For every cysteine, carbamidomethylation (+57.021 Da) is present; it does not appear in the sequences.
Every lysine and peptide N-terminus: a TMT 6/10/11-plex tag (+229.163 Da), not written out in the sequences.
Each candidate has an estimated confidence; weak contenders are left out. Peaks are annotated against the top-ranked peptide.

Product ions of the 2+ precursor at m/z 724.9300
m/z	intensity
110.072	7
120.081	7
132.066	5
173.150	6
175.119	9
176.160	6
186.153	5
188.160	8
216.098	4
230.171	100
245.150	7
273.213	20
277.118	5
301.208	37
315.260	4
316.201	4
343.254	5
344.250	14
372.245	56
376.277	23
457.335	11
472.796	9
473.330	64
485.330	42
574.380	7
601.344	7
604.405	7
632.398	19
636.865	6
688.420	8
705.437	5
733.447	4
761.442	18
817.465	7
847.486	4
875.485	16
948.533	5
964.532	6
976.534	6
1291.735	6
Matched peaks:
- 376.277: y1 +K
- 473.330: y2 +P
- 574.380: y3 +T
- 688.420: y4 +N
- 817.465: y5 +E
- 964.532: y6 +F
- 301.208: b1 +A
- 372.245: b2 +A
- 485.330: b3 +L
- 632.398: b4 +F
- 761.442: b5 +E
- 875.485: b6 +N
- 976.534: b7 +T
- 273.213: a1
- 344.250: a2
- 457.335: a3
- 604.405: a4
- 733.447: a5
- 847.486: a6
- 948.533: a7
- 216.098: int(NT)
- 277.118: int(FE)
- 120.081: immonium F
- 230.171: intact tag
Likeliest peptide: AALFENTPK - very strong, 99%
Calculated monoisotopic mass: 1447.8441 Da | Bond coverage: 8 of 8 | Species: Mus musculus | Observed mass: 1447.845 Da | Order not shown by the fragments: none

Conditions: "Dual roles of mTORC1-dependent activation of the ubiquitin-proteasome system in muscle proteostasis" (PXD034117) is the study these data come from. The sample was prepared from Mus musculus. Experimental condition: material: skeletal muscle. The protease used was trypsin. Instrument of acquisition: Q Exactive HF.